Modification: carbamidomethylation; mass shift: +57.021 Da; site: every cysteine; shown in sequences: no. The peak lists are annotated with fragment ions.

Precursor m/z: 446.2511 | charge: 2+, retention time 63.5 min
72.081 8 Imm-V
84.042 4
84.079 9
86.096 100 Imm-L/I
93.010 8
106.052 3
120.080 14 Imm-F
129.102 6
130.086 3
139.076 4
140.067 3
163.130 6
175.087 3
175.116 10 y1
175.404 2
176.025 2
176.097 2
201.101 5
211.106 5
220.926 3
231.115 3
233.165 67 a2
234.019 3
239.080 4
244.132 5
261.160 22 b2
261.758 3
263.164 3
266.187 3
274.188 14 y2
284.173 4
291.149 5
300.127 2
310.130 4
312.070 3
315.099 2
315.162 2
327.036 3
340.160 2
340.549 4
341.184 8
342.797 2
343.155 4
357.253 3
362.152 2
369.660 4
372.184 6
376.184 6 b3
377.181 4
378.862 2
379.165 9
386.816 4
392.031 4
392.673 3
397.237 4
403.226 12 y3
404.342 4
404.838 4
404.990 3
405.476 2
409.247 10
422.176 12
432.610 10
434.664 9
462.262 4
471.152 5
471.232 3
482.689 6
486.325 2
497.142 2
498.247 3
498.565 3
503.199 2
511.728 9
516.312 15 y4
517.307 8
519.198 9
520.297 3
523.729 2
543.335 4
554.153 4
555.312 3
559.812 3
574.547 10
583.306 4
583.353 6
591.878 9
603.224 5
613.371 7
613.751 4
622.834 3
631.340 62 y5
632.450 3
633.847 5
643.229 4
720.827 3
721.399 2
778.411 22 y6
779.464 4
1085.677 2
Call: LFDLEVR
Assignment confidence: 0.99
Other possibilities: n/a
Molecular formula: C41H66N10O12
Monoisotopic mass: 890.4862 Da
Cleavages seen: 6 of 6

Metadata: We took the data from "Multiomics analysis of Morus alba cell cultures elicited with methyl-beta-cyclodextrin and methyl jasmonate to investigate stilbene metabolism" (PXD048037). Organism(s): Morus alba. Experimental condition: material: suspension culture cells; extract: total protein, phenol extraction, tryptic digest. Enzyme: trypsin. Fragment spectra were generated by CID and measured on 6550 iFunnel Q-TOF LC/MS.